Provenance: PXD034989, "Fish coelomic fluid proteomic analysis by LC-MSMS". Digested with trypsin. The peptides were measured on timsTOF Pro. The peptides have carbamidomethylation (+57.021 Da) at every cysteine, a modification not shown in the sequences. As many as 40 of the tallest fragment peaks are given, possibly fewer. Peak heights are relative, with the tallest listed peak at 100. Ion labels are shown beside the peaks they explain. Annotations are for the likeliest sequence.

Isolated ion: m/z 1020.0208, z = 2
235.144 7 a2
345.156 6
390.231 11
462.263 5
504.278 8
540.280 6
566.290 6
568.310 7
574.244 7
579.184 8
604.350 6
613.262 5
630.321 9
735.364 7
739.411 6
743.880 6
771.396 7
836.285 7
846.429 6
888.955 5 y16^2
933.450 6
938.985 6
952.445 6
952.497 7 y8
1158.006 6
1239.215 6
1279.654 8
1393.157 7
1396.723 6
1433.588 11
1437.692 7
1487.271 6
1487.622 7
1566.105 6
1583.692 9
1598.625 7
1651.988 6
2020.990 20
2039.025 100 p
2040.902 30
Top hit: YVGGLLSAYYLTGEELYK
Assignment confidence: 60%
Other possibilities: something else (prob. 40%)